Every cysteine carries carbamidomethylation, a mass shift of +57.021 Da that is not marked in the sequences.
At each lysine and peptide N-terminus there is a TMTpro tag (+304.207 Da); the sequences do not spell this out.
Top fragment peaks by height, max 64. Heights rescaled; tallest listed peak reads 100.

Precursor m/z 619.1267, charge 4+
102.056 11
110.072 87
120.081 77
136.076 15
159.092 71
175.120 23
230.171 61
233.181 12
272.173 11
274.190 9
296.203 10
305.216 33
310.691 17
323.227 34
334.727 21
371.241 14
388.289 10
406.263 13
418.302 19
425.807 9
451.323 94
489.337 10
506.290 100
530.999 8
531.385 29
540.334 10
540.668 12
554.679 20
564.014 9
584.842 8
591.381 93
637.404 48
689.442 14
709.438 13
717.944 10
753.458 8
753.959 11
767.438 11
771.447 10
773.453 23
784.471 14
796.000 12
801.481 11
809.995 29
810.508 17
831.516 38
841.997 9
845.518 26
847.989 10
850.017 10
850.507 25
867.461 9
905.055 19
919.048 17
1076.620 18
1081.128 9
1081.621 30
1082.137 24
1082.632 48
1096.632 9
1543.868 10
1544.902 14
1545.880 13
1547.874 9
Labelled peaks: {"y1 +K": 451.323, "y2 +W": 637.404, "y3 +F": 784.471, "b2++ +KI": 425.807, "b6++": 689.442, "b9++ +GPS": 809.995, "b9+++": 540.334, "b10++ +A": 845.518, "b10+++": 564.014, "b11++ +F": 919.048, "y2-NH3++": 310.691, "y3-NH3": 767.438, "b7-NH3++": 709.438, "b9-NH3++": 801.481, "Imm-E": 102.056, "Imm-F": 120.081, "Imm-W": 159.092, "intact tag": 305.216, "b9+++ isotope": 540.668}
Candidates:
- KILREEGPSAFWK	very strong, 98%
PTMs: only the fixed ones; Calculated mass: 2472.4675 Da; Precursor error: +4.1 ppm; Share of listed intensity explained: 34%; Neutral mass: 2472.478 Da; Stretches of unproven order: K1-I2, L3-E6, G7-S9

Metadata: Sample: Mus musculus. Sample conditions: material: medial prefrontal cortex. Digestion of the proteins employed trypsin. Instrument: Orbitrap Fusion Lumos.